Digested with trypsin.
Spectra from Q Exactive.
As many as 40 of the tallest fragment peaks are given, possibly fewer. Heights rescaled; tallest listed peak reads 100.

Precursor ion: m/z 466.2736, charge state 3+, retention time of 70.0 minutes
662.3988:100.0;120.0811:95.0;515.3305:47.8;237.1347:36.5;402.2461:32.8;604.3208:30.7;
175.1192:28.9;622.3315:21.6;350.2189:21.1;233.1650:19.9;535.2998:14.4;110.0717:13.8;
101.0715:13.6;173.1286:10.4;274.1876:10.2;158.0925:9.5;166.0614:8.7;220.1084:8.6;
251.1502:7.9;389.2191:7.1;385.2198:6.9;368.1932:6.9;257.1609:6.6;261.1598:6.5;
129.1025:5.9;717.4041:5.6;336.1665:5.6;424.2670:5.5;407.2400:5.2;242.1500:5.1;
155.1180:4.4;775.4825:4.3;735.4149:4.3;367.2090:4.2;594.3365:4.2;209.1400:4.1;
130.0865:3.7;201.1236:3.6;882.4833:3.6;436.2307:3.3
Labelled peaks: {"y5": 662.3988, "Imm-F": 120.0811, "y4": 515.3305, "b2": 237.1347, "y3": 402.2461, "b6-18": 604.3208, "y1": 175.1192, "b6": 622.3315, "b3": 350.2189, "int(IF-28)": 233.1650, "b5": 535.2998, "Imm-H": 110.0717, "Imm-Q": 101.0715, "int(SI-28)": 173.1286, "y2": 274.1876, "y1-17": 158.0925, "int(HL)": 251.1502, "int(FLQ)": 389.2191, "y3-17": 385.2198, "y2-17": 257.1609, "int(IF)": 261.1598, "b7-18": 717.4041, "b4": 407.2400, "int(LQ)": 242.1500, "y6": 775.4825, "b7": 735.4149, "a6": 594.3365, "a2": 209.1400, "int(SI)": 201.1236, "b8": 882.4833, "int(HLGQ)": 436.2307}
Candidates, best first:
- VHLGQSIFLQVR [99%]
Mods: none; Formula: C64H105N19O16; Theoretical neutral mass: 1395.7987 Da; Intensity explained: 92%; Cleavages seen: 10 of 11; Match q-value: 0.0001; Neutral mass: 1395.799 Da; Order not fixed by the main ion series: V1-H2